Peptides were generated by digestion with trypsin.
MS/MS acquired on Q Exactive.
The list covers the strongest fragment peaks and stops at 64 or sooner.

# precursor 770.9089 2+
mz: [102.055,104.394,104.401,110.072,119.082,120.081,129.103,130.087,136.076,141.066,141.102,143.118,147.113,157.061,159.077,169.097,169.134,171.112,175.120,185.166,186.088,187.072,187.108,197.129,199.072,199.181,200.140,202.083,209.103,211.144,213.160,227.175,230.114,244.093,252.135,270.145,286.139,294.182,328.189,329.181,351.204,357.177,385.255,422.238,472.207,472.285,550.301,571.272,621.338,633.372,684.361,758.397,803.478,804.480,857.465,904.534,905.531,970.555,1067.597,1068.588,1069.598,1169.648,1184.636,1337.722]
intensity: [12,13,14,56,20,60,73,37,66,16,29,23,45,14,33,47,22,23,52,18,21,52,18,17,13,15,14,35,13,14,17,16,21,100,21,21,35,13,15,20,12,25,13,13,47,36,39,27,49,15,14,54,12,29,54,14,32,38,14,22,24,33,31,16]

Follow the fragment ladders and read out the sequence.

Neutral precursor mass: 1539.803 Da, from m/z 770.9089 at charge 2+.

Start at 19.018 (water plus a proton) and follow the y series from the C-terminus:
y1 147.113: +128.095 = K
y2 294.182: +147.069 = F
y3 351.204: +57.022 = G
y4 422.238: +71.034 = A
y? 550.301: +128.063 = a gap that fits Q, or A + G (order open)
y? 621.338: +71.037 = A
y? 758.397: +137.059 = H
y? 857.465: +99.068 = V
y? 970.555: +113.090 = L/I
y? 1184.636: +214.081 = a gap that fits D + V (order open)
Taking the last y ion from MH+ leaves 356.17 = residues left unassigned

Take a proton (1.007) as the start and read the b series from the N-terminus:
b? 187.072: +186.065 = a gap that fits W, or A + D, or E + G (order open)
b? 244.093: +57.021 = G
b? 357.177: +113.084 = L/I
b? 472.207: +115.030 = D
b? 571.272: +99.065 = V
b? 684.361: +113.089 = L/I

Result: <gap 186.065>GLDVLVHA<gap 128.063>AGFK, incomplete where a mass is shown. Each L may be isoleucine.

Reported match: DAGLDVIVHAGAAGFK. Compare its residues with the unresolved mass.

DA accounts for the 186.065 gap (calc. 186.064).
GA accounts for the 128.063 gap (calc. 128.059).
Peptide mass: 1539.805 Da (calculated).

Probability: 99%
Labelled peaks: 110.07 is Imm-H | 120.08 is Imm-F | 129.10 is y1-H2O+ | 130.09 is y1-NH3+ | 143.12 is internal GL-CO | 147.11 is y1+ | 159.08 is a2+ | 171.11 is internal GL | 185.17 is internal VI-CO | 187.07 is b2+ | 209.10 is internal HA | 213.16 is internal VI | 244.09 is b3+ | 286.14 is internal GLD | 294.18 is y2+ | 328.19 is internal LDV | 329.18 is a4+ | 351.20 is y3+ | 357.18 is b4+ | 422.24 is y4+ | 472.21 is b5+ | 550.30 is y6+ | 571.27 is b6+ | 621.34 is y7+ | 684.36 is b7+ | 758.40 is y8+ | 857.47 is y9+ | 970.56 is y10+ | 1184.64 is y12+ | 1337.72 is y14-NH3+